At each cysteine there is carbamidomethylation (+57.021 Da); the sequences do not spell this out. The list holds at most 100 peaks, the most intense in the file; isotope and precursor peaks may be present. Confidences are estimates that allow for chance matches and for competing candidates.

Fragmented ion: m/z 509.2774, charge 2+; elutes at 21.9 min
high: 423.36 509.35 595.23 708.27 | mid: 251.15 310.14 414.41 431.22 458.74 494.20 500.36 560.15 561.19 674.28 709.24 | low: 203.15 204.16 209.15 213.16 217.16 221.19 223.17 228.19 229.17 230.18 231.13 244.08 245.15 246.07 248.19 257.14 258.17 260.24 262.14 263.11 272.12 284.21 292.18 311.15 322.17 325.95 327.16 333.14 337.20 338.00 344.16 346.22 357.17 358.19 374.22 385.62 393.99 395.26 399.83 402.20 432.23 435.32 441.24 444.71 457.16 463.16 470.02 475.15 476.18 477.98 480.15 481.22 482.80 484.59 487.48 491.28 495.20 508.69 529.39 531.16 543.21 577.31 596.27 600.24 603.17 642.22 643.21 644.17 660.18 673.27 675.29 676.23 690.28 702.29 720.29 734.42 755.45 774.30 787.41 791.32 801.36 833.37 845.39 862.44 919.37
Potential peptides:
1) TAHLTGYVR (very strong, 98%)
PTMs: none
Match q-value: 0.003
Protein: Penicillin-binding protein 3 (pbpC, P42971)
Residues: 261-269
Neutral mass: 1016.540 Da
Residues whose order the peaks leave open: G6-R9
Labelled peaks:
- y4, 494.20
- y5, 595.23
- y6, 708.27
- y7, 845.39
- y7++, 423.36
- y8++, 458.74
- b3, 310.14
- y2-NH3, 257.14
- y6-H2O, 690.28
- b3-H2O, 292.18
- precursor-H2O++, 500.36
- y4 isotope, 495.20
- y5 isotope, 596.27
- y6 isotope, 709.24

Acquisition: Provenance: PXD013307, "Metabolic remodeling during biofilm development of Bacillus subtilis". Organism: Bacillus subtilis subsp. subtilis NCIB 3610 = ATCC 6051 = DSM 10. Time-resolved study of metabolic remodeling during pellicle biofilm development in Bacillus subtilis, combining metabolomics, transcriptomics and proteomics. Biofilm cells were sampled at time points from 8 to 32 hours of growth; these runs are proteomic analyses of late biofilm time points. Experimental condition: strain: NCIB 3610; material: pellicle biofilm cells; time: 32 h. Enzyme: trypsin. Dissociation method: HCD. Fragment tolerance: 0.5 m/z.